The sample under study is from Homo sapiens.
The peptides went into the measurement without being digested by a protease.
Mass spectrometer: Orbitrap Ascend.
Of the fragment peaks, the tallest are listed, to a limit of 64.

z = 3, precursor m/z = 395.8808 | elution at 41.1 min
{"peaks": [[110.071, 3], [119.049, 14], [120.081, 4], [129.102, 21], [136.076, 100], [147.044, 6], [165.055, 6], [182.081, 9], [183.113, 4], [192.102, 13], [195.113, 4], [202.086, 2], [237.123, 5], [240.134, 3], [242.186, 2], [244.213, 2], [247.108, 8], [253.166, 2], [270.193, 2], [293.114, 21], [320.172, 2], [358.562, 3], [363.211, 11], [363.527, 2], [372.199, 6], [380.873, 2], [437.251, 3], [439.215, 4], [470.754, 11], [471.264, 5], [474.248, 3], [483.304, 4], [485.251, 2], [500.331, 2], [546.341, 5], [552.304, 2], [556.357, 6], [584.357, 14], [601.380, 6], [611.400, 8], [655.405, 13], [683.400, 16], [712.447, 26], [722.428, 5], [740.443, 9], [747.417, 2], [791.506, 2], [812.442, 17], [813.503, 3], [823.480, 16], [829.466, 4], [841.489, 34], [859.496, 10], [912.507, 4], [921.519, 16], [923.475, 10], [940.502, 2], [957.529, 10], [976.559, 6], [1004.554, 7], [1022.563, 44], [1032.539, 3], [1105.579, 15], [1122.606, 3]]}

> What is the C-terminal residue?
That is tyrosine (Y).

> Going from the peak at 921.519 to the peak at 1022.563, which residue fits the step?
The step is 101.044; threonine (T) has residue mass 101.048 and matches it.

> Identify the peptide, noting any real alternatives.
{"YTNRVLKEY": 0.99}

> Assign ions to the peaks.
136.076 -> imm Y | 1022.563 -> y8 | 293.114 -> y2-H2O | 921.519 -> y7 | 182.081 -> y1 | 247.108 -> b2-H2O | 1004.554 -> b8 | 372.199 -> int. TNR | 976.559 -> a8 | 237.123 -> a2 | 483.304 -> int. NRVL | 439.215 -> y3 | 552.304 -> y4 | 747.417 -> b6

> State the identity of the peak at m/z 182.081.
The peak at m/z 182.081 is assigned to y1, which represents the last residue (Y), charge 1+.

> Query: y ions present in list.
y1, y3, y4, y7 and y8.